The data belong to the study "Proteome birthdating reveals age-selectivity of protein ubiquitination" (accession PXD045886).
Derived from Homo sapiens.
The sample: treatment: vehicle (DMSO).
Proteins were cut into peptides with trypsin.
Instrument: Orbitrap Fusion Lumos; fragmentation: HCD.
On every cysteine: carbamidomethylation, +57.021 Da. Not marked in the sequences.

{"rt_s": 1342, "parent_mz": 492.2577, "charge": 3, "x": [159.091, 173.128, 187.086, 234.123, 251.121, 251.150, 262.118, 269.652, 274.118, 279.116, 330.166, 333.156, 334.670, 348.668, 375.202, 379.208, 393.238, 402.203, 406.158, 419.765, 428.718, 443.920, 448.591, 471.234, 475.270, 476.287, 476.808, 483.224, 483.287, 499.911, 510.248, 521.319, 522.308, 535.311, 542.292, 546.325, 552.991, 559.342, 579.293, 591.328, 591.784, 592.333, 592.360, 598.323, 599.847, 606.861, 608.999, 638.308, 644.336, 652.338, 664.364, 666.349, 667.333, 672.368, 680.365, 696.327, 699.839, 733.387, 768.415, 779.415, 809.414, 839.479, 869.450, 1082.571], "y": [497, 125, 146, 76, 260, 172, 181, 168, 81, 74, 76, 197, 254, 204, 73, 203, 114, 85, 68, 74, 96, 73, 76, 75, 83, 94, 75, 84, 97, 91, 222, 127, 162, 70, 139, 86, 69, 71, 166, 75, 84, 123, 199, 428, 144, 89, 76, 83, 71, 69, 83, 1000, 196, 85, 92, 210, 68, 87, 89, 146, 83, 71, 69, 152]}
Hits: {"LHQMWLSWNQK[+4.0251]": 0.99}
Modifications: a SILAC label on K11
Molecular formula: C68H95[2H]4N19O16S
Monoisotopic mass: 1473.7489 Da
Precursor mass error: +1.6 ppm
Matched intensity: 30%
Bond coverage: 6 of 10
Source protein: Perilipin-3 (PLIN3, O60664)
Location: 297-307
Taxon: Homo sapiens
Measured neutral mass: 1473.751 Da
Residues whose order the peaks leave open: L1-H2, S7-W8, N9-K11
Peak identities:
* 159.091 = imm(W)
* 251.150 = b2
* 348.668 = b5^2
* 379.208 = b3
* 393.238 = y3
* 510.248 = b4
* 666.349 = y5
* 696.327 = b5
* 809.414 = b6